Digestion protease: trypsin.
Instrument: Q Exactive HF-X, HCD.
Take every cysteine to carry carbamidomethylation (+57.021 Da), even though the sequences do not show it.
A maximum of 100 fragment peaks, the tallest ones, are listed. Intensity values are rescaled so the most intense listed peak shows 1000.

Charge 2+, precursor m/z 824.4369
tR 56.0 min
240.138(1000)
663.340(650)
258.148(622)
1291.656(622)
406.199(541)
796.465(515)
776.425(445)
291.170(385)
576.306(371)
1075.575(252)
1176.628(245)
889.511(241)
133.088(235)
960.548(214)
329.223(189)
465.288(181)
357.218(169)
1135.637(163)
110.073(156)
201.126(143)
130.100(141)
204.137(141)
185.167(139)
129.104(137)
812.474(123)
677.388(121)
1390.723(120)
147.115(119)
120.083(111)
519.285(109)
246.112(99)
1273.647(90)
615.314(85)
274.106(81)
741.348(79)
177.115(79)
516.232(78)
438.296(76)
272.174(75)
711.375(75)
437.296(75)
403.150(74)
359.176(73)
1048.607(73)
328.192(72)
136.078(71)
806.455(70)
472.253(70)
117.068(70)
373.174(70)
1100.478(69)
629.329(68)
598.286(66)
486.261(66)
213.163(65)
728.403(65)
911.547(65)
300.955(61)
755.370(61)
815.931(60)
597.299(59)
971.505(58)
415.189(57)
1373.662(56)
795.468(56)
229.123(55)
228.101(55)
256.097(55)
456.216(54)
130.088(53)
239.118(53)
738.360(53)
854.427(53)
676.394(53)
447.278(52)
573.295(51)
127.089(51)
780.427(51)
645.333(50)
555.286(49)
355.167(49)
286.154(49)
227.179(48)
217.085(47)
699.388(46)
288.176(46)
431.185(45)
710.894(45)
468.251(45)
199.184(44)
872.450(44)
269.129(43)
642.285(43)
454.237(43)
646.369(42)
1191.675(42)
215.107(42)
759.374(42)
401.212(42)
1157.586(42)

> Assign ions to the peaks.
147.115 (y1) | 204.137 (y2) | 291.170 (y3) | 406.199 (y4) | 519.285 (y5) | 576.306 (y6) | 663.340 (y7) | 776.425 (y8) | 889.511 (y9) | 960.548 (y10) | 1075.575 (y11) | 1176.628 (y12) | 1291.656 (y13) | 1390.723 (y14) | 258.148 (b3) | 357.218 (b4) | 573.295 (b6) | 872.450 (b9) | 129.104 (y1-H2O) | 130.088 (y1-NH3) | 645.333 (y7-H2O) | 1273.647 (y13-H2O) | 240.138 (b3-H2O) | 454.237 (b5-H2O) | 555.286 (b6-H2O) | 741.348 (b8-H2O) | 117.068 (a2) | 329.223 (a4) | 815.931 (precursor-NH3^2) | 185.167 (internal LV-CO) | 199.184 (internal LL-CO) | 201.126 (internal SL) | 213.163 (internal LV) | 215.107 (internal VD) | 217.085 (internal DT) | 227.179 (internal LL) | 229.123 (internal LN[Deamidated]) | 328.192 (internal LVD) | 373.174 (internal SGLN[Deamidated]) | 403.150 (internal DTDA) | 431.185 (internal VDTD)

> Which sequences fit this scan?
GSLVDTDALLSGLN[Deamidated]SGK 0.99